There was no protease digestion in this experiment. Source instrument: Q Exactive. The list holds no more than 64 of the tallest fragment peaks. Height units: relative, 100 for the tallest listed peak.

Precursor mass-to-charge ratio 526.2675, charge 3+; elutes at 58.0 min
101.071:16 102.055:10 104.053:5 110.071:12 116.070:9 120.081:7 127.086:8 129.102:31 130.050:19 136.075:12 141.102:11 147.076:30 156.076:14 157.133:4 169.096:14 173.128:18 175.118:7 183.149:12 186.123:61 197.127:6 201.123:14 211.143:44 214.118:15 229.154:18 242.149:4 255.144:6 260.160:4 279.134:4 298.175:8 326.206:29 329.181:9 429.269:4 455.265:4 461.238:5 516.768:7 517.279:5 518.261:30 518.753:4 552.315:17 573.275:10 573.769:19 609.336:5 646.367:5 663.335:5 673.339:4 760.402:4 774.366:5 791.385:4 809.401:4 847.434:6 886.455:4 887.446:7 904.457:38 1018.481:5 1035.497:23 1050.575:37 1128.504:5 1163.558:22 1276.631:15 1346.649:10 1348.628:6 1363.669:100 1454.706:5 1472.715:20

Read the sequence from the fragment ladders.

The neutral mass calculated from the precursor m/z 526.2675 and charge 3+ is 1575.781 Da.

y ladder (C-terminus first), start = water + proton (19.018):
y1 175.118: +156.100 = R
y? 461.238: +286.120 = a stretch that the mass alone does not identify
y? 518.261: +57.023 = G
y? 646.367: +128.106 = K
y? 760.402: +114.035 = N
y? 847.434: +87.032 = S
y? 904.457: +57.023 = G
y? 1035.497: +131.040 = M
y? 1163.558: +128.061 = Q
y? 1276.631: +113.073 = L/I
y? 1363.669: +87.038 = S
The last y ion falls 213.12 short of MH+, which corresponds to a gap that fits G + R, or N + V (order open)

b ions, from the N-terminus, starting at a proton (1.007):
b2 214.118: +213.111 = a gap that fits G + R, or N + V (order open)
b? 673.339: +459.221 = a stretch that the mass alone does not identify

Partial sequence: [213.111 Da]SLQMGSNKG[286.120 Da]R. Any L could be I.

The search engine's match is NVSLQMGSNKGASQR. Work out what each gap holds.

NV weighs 213.111, for the gap of 213.111.
ASQ weighs 286.128, for the gap of 286.120.
Its calculated mass is 1575.779 Da, and the precursor gives 1575.781.

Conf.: firm
Identified fragments: imm. Q (101.071) | imm. M (104.053) | internal SL-CO (173.128) | y1 (175.118) | a2 (186.123) | internal SL (201.123) | b2 (214.118) | internal LQ (242.149) | internal SLQ (329.181) | y4 (461.238) | y5 (518.261) | y11-H2O²⁺ (573.275) | y11-NH3²⁺ (573.769) | y6 (646.367) | b6 (673.339) | y7 (760.402) | y8 (847.434) | y9-H2O (886.455) | y9 (904.457) | y10-NH3 (1018.481) | y10 (1035.497) | y11 (1163.558) | y12 (1276.631) | y13-NH3 (1346.649) | y13 (1363.669)